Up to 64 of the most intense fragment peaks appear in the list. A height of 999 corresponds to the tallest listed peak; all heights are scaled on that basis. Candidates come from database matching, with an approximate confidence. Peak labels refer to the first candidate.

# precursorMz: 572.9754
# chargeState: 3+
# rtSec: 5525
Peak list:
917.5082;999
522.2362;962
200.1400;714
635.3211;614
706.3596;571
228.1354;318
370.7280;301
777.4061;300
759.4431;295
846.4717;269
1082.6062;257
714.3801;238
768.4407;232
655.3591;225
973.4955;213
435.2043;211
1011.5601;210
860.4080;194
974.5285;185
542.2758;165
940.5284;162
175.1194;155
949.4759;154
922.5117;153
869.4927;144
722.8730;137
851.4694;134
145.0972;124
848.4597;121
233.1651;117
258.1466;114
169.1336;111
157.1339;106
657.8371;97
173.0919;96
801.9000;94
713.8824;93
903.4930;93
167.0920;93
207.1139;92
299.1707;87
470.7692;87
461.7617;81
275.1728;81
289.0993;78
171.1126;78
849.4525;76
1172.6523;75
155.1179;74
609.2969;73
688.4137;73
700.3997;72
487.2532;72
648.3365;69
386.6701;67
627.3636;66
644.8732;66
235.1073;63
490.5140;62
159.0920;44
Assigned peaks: 275.1728 y2, 435.2043 y3, 522.2362 y4, 635.3211 y5, 706.3596 y6, 949.4759 y9, 235.1073 b2, 542.2758 b4, 655.3591 b5, 768.4407 b6, 869.4927 b7, 940.5284 b8, 470.7692 b8 2+, 1011.5601 b9, 1082.6062 b10, 258.1466 y2-NH3, 922.5117 b8-H2O, 461.7617 b8-H2O 2+, 207.1139 a2, 627.3636 a5, 145.0972 internal TA-CO, 173.0919 internal TA, 289.0993 internal C(cam)Q
Interpretation: YAIH(cam)LITAAALSC(cam)QK
Probability: 0.70
Neutral mass: 1715.904 Da

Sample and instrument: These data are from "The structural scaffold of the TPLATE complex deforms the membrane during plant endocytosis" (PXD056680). The sample is from Arabidopsis thaliana. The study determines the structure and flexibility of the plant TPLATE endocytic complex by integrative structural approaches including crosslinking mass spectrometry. Protein cleavage by trypsin.